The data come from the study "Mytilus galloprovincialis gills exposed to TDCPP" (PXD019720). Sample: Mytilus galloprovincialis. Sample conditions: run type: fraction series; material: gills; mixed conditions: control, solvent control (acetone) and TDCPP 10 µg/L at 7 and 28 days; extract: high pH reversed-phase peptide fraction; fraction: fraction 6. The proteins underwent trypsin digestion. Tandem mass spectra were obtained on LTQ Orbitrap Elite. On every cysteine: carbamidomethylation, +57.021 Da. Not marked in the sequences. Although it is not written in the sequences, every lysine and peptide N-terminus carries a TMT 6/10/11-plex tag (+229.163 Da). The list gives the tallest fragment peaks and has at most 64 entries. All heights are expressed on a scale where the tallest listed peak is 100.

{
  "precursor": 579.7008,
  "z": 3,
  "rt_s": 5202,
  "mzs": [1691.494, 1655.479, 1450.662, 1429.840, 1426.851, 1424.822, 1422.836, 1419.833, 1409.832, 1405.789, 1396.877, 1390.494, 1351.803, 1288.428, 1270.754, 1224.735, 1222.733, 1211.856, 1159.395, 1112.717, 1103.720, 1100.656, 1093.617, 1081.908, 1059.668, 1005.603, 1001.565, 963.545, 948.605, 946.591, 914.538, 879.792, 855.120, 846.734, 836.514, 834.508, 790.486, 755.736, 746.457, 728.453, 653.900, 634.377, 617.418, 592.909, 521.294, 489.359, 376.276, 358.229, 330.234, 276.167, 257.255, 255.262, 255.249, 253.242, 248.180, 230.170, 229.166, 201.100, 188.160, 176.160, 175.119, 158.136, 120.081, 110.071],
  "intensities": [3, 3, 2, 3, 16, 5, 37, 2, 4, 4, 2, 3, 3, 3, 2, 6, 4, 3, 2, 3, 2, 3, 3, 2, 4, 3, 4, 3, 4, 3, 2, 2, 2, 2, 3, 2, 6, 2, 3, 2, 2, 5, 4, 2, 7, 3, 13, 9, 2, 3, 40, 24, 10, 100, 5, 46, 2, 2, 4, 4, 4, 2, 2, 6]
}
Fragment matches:
230.170	intact tag
330.234	a_1
358.229	b_1
376.276	y_1
489.359	y_2
521.294	b_2
617.418	y_3
634.377	b_3
728.453	y_4-H2O
746.457	y_4
1103.720	y_5
First choice: QYIKEQIK - good, 90%
Molecular formula: C72[13C]12H140N15[15N]3O20 | Backbone bonds with an ion: 7 of 7 | From protein: H-type lectin domain-containing protein (MGAL_10B047579, A0A8B6G3S5) | Organism: Mytilus galloprovincialis | Neutral mass: 1736.081 Da | Residues whose order the peaks leave open: none